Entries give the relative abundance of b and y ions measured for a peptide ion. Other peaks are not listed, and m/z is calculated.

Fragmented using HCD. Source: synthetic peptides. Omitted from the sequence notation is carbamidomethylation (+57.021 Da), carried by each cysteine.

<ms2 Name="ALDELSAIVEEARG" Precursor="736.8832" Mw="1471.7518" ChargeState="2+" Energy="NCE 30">
<moz>1288.638 1173.611 1044.568 931.484 844.452 813.435 773.415 701.365 700.351 660.331 629.314 561.263 542.282 432.220 429.198 303.178 300.155 232.140 185.128</moz>
<relInt>21 11 27 100 38 3 40 2 9 51 5 22 8 12 32 11 27 4 17</relInt>
<annotation>"y12" "y11" "y10" "y9" "y8" "b8" "y7" "y13^2+" "b7" "y6" "b6" "y5" "b5" "y4" "b4" "y3" "b3" "y2" "b2"</annotation>
</ms2>

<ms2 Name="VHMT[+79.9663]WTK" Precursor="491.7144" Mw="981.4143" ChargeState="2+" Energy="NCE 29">
<moz>883.353 746.294 442.180 434.240 368.175 248.160 237.135 147.113</moz>
<relInt>9 21 100 18 15 13 98 35</relInt>
<annotation>"y6" "y5" "y6^2+" "y3" "b3" "y2" "b2" "y1"</annotation>
</ms2>

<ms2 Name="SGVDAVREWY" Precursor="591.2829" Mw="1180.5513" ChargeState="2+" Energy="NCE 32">
<moz>1094.526 1037.505 1000.485 938.437 823.410 814.405 752.373 685.363 653.304 430.193 368.160 359.156 244.129 182.081 145.061</moz>
<relInt>4 6 11 100 40 15 28 4 21 5 2 8 9 16 9</relInt>
<annotation>"y9" "y8" "b9" "y7" "y6" "b8" "y5" "b7" "y4" "b5" "y2" "b4" "b3" "y1" "b2"</annotation>
</ms2>

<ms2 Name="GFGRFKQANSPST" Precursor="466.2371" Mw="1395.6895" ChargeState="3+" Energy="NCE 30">
<moz>1093.554 1006.522 892.479 821.442 693.383 639.323 596.807 595.807 568.296 565.288 547.281 503.764 446.743 418.220 411.224 304.150 262.119 207.098 205.097 120.066</moz>
<relInt>3 7 5 5 17 25 8 21 4 12 71 19 13 13 18 10 2 14 14 100</relInt>
<annotation>"b10" "b9" "b8" "b7" "b6" "b12^2+" "y11^2+" "b11^2+" "y10^2+" "b5" "b10^2+" "b9^2+" "b8^2+" "b4" "b7^2+" "y3" "b3" "y2" "b2" "y1"</annotation>
</ms2>

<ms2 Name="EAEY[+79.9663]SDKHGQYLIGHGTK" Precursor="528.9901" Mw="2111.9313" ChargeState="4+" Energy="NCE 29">
<moz>888.494 725.430 661.970 656.283 638.291 612.346 605.820 595.277 537.291 514.267 499.262 446.914 442.241 404.216 306.677 305.182 250.135 248.160 221.624 201.087 147.113</moz>
<relInt>6 17 15 19 36 67 11 42 12 31 100 15 18 4 7 26 16 4 19 8 7</relInt>
<annotation>"y8" "y7" "y17^3+" "b17^3+" "y16^3+" "y6" "y11^2+" "y15^3+" "y10^2+" "y14^3+" "y5" "y12^3+" "y4" "y11^3+" "y6^2+" "y3" "y5^2+" "y2" "y4^2+" "b2" "y1"</annotation>
</ms2>

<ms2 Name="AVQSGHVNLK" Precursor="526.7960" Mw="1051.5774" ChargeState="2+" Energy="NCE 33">
<moz>906.479 882.479 793.395 754.421 679.352 667.389 610.367 580.284 491.277 473.308 441.743 386.203 377.714 374.240 305.687 299.171 260.197 171.113 147.113</moz>
<relInt>6 50 10 100 5 36 17 7 17 23 17 3 7 33 3 12 9 36 27</relInt>
<annotation>"b9" "y8" "b8" "y7" "b7" "y6" "y5" "b6" "y9^2+" "y4" "y8^2+" "b4" "y7^2+" "y3" "y5^2+" "b3" "y2" "b2" "y1"</annotation>
</ms2>

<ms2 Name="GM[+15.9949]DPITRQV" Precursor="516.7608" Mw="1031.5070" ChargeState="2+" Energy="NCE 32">
<moz>828.457 787.377 713.430 616.378 503.294 414.732 402.246 357.219 320.091 246.145 205.064</moz>
<relInt>34 2 100 11 23 2 9 12 17 1 21</relInt>
<annotation>"y7" "b7" "y6" "y5" "y4" "y7^2+" "y3" "y6^2+" "b3" "y2" "b2"</annotation>
</ms2>

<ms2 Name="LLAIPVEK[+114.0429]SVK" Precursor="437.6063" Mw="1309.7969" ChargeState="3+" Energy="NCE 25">
<moz>900.515 803.462 704.394 599.364 575.351 542.822 508.349 507.303 450.761 411.297 333.213 298.213 227.175 147.113</moz>
<relInt>38 6 24 3 8 3 5 6 100 10 3 15 15 6</relInt>
<annotation>"y7" "y6" "y5" "y10^2+" "y4" "y9^2+" "b5" "y8^2+" "y7^2+" "b4" "y3" "b3" "b2" "y1"</annotation>
</ms2>

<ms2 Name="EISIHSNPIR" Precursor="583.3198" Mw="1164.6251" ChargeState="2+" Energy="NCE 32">
<moz>991.521 923.506 836.474 781.384 723.390 667.341 586.331 580.309 518.799 499.299 462.257 418.741 385.256 362.198 330.166 243.134 175.119</moz>
<relInt>1 62 15 3 100 2 85 4 11 16 40 12 18 73 16 14 21</relInt>
<annotation>"b9" "y8" "y7" "b7" "y6" "b6" "y5" "b5" "y9^2+" "y4" "y8^2+" "y7^2+" "y3" "y6^2+" "b3" "b2" "y1"</annotation>
</ms2>

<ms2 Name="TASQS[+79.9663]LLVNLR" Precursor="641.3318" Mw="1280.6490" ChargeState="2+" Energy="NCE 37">
<moz>894.481 727.482 614.398 501.314 402.246 288.203 260.124 175.119 173.092</moz>
<relInt>12 65 100 100 62 20 7 41 49</relInt>
<annotation>"y7" "y6" "y5" "y4" "y3" "y2" "b3" "y1" "b2"</annotation>
</ms2>

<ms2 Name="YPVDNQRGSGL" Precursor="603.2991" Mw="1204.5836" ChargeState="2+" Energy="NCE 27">
<moz>1042.528 945.475 873.421 846.406 731.379 537.752 521.767 509.241 489.278 475.219 473.241 360.192 261.123 189.123 132.102</moz>
<relInt>12 36 3 32 11 3 100 5 3 5 4 6 17 2 2</relInt>
<annotation>"y10" "y9" "b7" "y8" "y7" "b10^2+" "y10^2+" "b9^2+" "y5" "b4" "y9^2+" "b3" "b2" "y2" "y1"</annotation>
</ms2>